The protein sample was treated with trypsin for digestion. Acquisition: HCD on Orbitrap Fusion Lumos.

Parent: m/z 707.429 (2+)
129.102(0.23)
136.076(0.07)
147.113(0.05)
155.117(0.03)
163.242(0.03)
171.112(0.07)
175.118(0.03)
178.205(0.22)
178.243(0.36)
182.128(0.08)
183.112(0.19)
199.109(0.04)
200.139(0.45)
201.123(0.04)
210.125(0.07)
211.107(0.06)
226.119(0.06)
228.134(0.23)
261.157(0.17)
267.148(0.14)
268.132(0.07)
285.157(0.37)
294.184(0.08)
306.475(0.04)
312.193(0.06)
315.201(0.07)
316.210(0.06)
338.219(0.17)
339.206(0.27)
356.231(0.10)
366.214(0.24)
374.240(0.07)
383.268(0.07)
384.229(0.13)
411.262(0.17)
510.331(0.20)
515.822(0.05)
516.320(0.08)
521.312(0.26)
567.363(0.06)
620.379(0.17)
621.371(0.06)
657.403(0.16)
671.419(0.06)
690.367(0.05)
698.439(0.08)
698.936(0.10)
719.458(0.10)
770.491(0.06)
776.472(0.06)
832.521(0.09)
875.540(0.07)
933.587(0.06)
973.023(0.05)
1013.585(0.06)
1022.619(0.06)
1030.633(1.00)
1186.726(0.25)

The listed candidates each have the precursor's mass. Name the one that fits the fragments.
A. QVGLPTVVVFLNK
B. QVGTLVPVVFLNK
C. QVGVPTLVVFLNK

The answer is C. b and y ions with a match: 9 for A, 9 for B and 14 for C.

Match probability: 0.99
Identified fragments: 129.102 y1-H2O, 147.113 y1, 171.112 internal-PT-CO, 199.109 internal-PT, 200.139 a2, 210.125 b2-H2O, 211.107 b2-NH3, 228.134 b2, 261.157 y2, 267.148 b3-H2O, 268.132 b3-NH3, 285.157 b3, 294.184 internal-PTL-H2O, 312.193 internal-PTL, 356.231 y3-H2O, 366.214 b4-H2O, 374.240 y3, 384.229 b4, 411.262 internal-VPTL, 510.331 internal-PTLVV, 515.822 y9 2+, 521.312 y4, 620.379 y5, 657.403 internal-PTLVVF, 719.458 y6, 776.472 b8-H2O, 832.521 y7, 875.540 b9-H2O, 933.587 y8, 1022.619 b10-H2O, 1030.633 y9, 1186.726 y11